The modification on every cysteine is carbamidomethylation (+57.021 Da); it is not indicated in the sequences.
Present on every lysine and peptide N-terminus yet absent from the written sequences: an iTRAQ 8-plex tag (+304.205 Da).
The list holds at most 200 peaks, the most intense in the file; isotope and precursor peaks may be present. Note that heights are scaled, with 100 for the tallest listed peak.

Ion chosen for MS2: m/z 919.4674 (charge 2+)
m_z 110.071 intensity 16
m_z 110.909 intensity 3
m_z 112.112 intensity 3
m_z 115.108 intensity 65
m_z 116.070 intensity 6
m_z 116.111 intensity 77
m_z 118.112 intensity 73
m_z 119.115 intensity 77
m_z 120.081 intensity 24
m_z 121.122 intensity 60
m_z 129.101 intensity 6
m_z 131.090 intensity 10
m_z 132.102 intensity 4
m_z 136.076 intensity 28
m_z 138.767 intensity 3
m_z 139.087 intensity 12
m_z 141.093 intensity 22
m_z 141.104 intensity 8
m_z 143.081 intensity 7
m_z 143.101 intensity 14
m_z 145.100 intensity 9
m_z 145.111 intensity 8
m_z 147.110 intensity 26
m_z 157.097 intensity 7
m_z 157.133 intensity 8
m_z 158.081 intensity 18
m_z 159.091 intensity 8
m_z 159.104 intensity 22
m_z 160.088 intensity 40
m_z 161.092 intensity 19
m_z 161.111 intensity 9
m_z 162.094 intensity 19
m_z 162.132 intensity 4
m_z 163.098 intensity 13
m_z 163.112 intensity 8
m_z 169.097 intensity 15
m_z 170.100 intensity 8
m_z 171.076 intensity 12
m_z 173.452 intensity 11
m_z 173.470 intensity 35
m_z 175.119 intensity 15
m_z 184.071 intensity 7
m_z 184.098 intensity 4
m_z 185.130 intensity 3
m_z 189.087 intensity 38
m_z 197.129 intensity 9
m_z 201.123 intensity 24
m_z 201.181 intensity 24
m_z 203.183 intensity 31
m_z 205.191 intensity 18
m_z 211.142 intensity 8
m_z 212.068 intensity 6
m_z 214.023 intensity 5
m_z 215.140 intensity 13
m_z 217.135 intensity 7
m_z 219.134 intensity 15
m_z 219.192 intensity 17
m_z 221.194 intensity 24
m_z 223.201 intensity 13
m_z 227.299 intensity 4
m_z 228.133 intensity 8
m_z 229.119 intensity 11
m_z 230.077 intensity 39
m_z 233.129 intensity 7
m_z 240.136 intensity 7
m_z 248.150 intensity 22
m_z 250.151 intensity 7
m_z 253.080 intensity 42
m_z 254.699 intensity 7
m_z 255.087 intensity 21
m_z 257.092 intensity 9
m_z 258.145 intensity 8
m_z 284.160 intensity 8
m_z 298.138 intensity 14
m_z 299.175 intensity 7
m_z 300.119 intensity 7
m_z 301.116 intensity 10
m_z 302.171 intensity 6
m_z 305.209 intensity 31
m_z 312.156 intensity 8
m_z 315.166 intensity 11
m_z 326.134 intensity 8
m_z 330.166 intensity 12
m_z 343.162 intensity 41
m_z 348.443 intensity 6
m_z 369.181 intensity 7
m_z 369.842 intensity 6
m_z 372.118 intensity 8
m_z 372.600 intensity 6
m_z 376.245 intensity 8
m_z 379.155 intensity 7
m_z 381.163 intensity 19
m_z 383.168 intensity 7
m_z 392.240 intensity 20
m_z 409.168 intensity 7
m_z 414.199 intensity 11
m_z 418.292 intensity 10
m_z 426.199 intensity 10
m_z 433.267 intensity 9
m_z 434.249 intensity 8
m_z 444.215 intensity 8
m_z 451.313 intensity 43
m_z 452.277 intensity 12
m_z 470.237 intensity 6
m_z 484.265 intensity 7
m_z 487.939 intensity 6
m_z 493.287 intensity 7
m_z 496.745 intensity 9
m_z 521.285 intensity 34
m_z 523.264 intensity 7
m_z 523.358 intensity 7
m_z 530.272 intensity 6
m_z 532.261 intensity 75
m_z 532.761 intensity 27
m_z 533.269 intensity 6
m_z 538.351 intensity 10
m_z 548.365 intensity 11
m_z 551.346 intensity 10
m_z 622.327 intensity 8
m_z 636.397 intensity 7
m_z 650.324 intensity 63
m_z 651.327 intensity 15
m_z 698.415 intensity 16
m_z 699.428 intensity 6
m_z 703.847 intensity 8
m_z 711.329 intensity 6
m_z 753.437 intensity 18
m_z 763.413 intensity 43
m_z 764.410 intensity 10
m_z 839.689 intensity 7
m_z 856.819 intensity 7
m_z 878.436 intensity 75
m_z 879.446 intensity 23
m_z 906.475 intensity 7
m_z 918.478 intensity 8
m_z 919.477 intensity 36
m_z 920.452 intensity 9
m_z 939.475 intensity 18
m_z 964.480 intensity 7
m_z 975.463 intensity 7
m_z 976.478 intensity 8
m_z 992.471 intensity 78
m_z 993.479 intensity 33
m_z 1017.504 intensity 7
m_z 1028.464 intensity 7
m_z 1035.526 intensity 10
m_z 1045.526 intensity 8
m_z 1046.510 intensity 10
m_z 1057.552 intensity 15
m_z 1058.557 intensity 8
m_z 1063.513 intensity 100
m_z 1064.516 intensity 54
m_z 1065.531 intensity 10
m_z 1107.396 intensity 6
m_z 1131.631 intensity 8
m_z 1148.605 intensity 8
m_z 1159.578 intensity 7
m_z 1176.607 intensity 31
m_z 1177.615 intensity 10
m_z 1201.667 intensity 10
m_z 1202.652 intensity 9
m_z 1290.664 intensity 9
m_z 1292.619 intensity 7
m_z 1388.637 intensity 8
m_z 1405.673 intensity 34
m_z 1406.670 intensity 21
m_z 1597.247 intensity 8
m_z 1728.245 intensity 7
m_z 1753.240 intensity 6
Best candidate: SEELDNALNDITSL [99%]
Elemental formula: C70[13C]7H128N19[15N]O31; Calculated mass: 1836.9260 Da; Mass error: -3.1 ppm; Intensity explained: 44%; Protein match: Tropomyosin 2 (TPM2, A0A8D0ZN20); Species: Sus scrofa; Measured neutral mass: 1836.920 Da; Peptide ends: one end was not made by the enzyme
Fragment ions:
  115.108 tag reporter
  116.111 tag reporter
  118.112 tag reporter
  119.115 tag reporter
  121.122 tag reporter
  132.102 y_1
  201.123 y_2-H2O
  219.134 y_2
  301.116 DNA internal
  302.171 y_3-H2O
  305.209 whole tag
  312.156 DIT-H2O internal
  330.166 DIT internal
  343.162 LDN internal
  392.240 b_1
  414.199 LDNA internal
  433.267 y_4
  493.287 a_2
  521.285 b_2
  530.272 y_5-H2O
  622.327 a_3
  650.324 b_3
  651.327 b_3 M+1
  763.413 b_4
  764.410 b_4 M+1
  878.436 b_5
  879.446 b_5 M+1
  964.480 a_6
  975.463 b_6-NH3
  992.471 b_6
  993.479 b_6 M+1
  1035.526 a_7
  1045.526 b_7-H2O
  1046.510 b_7-NH3
  1063.513 b_7
  1064.516 b_7 M+1
  1148.605 a_8
  1159.578 b_8-NH3
  1176.607 b_8
  1177.615 b_8 M+1
  1290.664 b_9
  1388.637 b_10-NH3
  1405.673 b_10
  1406.670 b_10 M+1

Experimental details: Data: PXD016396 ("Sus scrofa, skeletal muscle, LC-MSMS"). Species of origin: Sus scrofa domesticus. Protein digestion was performed with trypsin. MS2 spectra: HCD, acquired on Orbitrap Fusion.